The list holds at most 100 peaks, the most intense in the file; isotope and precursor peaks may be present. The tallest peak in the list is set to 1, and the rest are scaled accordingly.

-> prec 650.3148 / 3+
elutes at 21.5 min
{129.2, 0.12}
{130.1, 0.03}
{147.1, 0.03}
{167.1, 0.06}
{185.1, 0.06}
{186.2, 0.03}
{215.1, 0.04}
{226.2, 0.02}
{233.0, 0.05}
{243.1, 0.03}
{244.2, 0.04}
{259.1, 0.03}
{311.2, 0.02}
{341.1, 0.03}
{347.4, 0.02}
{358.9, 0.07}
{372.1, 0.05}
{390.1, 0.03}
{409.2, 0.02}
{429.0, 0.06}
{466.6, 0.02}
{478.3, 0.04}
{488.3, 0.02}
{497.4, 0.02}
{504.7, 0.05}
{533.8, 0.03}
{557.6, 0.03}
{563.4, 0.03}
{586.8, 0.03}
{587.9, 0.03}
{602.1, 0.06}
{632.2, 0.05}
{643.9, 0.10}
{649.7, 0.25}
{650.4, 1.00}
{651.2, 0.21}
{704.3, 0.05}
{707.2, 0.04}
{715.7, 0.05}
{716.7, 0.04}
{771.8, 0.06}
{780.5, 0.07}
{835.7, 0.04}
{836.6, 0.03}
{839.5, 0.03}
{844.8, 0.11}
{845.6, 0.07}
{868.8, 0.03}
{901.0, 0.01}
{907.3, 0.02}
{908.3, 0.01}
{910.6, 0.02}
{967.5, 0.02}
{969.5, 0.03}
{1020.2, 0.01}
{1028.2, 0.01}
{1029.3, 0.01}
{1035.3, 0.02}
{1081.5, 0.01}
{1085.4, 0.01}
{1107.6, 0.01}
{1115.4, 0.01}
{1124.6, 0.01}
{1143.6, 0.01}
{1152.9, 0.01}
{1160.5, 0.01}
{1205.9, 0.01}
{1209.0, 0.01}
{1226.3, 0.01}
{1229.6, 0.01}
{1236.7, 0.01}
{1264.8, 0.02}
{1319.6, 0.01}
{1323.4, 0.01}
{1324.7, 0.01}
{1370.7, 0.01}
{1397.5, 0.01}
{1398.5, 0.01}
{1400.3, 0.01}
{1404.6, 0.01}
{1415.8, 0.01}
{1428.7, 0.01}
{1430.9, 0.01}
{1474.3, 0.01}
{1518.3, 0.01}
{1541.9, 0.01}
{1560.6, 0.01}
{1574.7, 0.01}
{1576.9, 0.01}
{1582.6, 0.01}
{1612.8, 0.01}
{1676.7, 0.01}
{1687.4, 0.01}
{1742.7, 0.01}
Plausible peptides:
  EMEEEAERLKGLSGQDK | 98%
Mods: none
Elemental formula: C79H133N23O32S
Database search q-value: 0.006
Interpreted peaks:
129.2 → y(1)-H2O
147.1 → y(1)
233.0 → a(2)
243.1 → b(2)-H2O
563.4 → b(15)³⁺
602.1 → b(16)³⁺
704.3 → y(7)
715.7 → y(13)²⁺
844.8 → b(15)²⁺ or y(15)²⁺
910.6 → y(16)²⁺
1397.5 → b(12)-H2O
1398.5 → b(12)-H2O 13C
1415.8 → b(12)
1430.9 → y(13)

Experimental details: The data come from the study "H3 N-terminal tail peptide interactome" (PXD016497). Taxon: Xenopus laevis. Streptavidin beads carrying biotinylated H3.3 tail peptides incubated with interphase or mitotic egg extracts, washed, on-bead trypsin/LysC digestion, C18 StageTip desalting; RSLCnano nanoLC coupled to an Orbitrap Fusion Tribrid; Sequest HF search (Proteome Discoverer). Sample conditions: material: egg extract; extract: biotinylated H3.3 N-terminal tail peptide pull-down, streptavidin beads. Enzymatic digestion was performed using trypsin. Ion dissociation was performed by HCD. Low-resolution MS/MS; allow 0.5 m/z on fragment masses.